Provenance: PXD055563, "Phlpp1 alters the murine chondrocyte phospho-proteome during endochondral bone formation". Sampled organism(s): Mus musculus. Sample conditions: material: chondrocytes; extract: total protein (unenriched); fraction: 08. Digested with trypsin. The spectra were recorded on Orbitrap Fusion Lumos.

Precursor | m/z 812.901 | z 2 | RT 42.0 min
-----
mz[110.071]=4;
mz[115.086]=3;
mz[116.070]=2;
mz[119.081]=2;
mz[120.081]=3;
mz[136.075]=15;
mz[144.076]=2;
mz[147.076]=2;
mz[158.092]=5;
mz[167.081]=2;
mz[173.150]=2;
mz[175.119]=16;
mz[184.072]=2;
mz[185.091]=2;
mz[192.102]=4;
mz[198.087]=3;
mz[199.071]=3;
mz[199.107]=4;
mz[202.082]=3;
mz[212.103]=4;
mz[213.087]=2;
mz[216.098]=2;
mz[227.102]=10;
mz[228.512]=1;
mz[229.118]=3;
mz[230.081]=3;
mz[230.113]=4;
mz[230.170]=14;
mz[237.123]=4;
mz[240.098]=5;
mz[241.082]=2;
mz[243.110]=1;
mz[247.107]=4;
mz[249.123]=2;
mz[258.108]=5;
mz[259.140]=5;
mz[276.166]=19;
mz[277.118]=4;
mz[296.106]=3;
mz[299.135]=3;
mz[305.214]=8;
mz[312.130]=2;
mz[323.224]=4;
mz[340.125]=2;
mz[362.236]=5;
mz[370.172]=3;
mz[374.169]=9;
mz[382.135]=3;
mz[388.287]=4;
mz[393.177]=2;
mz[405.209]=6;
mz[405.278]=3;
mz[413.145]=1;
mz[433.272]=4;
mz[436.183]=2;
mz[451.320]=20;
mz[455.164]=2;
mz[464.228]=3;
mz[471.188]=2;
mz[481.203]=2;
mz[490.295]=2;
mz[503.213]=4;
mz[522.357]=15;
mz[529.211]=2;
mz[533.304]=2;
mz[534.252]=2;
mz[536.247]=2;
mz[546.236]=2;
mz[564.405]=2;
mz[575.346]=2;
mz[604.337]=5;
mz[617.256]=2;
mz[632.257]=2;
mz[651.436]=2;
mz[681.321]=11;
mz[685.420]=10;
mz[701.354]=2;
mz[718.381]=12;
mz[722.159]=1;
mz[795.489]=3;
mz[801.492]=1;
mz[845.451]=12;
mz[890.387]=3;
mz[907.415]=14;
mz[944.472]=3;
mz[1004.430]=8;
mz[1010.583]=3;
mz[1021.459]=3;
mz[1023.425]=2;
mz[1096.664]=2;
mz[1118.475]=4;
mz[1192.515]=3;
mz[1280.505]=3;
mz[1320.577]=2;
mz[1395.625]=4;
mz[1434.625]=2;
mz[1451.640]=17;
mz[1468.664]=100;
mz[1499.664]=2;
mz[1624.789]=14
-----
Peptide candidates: {"(+304.21)-GAGNNPEFEETR": "very high, 99%"}
Modifications: a TMTpro tag on the N-terminus
Chemical formula: C62[13C]7H106N18[15N]2O25
Protein's organism: Mus musculus
Neutral mass: 1623.787 Da
Residues whose order the peaks leave open: P6-E7
Ions assigned: 276.166: y2, 175.119: y1, 907.415: y7, 1624.789: precursor, 718.381: b5, 681.321: y5, 374.169: internal PEF, 305.214: whole tag, 1004.430: y8-NH3, 405.209: y3, 604.337: b4, 259.140: y2-NH3, 362.236: b1, 158.092: y1-NH3, 1118.475: y9-NH3, 433.272: b2, 503.213: internal PEFE, 944.472: b7, 1192.515: y10, 120.081: immonium F, 405.278: a2, 1021.459: y8, 890.387: y7-NH3, 632.257: internal PEFEE, 490.295: b3, 701.354: b5-NH3, 534.252: y4, 243.110: internal AGN